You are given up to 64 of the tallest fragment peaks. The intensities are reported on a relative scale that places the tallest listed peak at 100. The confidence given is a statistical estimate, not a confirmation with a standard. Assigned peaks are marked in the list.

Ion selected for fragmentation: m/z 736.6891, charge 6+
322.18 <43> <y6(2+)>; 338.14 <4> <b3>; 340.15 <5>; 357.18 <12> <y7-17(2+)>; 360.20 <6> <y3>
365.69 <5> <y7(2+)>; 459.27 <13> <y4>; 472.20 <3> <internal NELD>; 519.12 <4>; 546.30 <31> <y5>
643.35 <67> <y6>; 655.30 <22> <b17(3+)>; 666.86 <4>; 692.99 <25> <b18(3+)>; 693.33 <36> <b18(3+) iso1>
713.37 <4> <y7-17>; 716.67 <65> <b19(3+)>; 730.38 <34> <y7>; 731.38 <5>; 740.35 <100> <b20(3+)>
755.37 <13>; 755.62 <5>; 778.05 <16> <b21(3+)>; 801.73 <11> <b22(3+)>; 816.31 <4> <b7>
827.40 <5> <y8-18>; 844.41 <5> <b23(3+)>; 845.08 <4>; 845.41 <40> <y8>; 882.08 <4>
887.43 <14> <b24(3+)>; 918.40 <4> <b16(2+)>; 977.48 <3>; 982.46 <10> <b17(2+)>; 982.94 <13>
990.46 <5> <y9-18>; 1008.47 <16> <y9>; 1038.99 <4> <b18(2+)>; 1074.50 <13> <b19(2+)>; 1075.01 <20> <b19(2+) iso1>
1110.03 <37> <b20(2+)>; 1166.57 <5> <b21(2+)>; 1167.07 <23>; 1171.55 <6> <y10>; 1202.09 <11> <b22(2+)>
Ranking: {"HEAFESDLAAHQDRVEQIAAIAQELNELDYYDSPSVNAR": "secure, 99%"}
Molecular formula: C190H288N54O68
Precursor error: +3.9 ppm
Cleavages seen: 19 of 38
Stretches of unproven order: H1-A3, F4-D7, L8-E16, L25-D29, N37-R39

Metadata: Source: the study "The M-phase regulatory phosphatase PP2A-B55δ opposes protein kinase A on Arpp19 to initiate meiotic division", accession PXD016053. This one is from Xenopus laevis. The study asks which phosphatase dephosphorylates Arpp19 at serine 109 to release Xenopus oocytes from prophase arrest in response to progesterone, and identifies PP2A-B55δ. Proteomic analysis by LC-MS/MS was used in support of this work. Enzyme used for proteolysis: trypsin. What were the spectra measured on? Q Exactive Plus.